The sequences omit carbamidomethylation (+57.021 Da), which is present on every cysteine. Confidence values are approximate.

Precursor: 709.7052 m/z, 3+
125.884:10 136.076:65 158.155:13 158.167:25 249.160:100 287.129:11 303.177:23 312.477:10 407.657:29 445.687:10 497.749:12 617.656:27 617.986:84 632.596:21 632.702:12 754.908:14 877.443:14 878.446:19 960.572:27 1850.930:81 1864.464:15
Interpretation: LYPNMTAVLLHNTQLDQR
ID confidence: low, 60%
Measured neutral mass: 2126.094 Da
Fragment assignments:
ion	m/z
a2	249.160
y16	1850.930
imm Y	136.076
y16+++	617.656
y2	303.177
y15++	877.443
y13++	754.908

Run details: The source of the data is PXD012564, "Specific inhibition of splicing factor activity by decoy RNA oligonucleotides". Sample species: Homo sapiens. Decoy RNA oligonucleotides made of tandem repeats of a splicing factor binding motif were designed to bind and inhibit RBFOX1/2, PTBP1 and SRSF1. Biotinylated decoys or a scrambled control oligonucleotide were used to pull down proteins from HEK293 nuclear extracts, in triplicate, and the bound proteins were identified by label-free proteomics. Sample conditions: strain: HEK293; material: nuclear extract; extract: biotinylated RNA oligonucleotide pull-down. enzyme=trypsin. The measurements were made on Q Exactive. Fragment peaks have been charge-reduced to 1+ wherever their charge could be determined.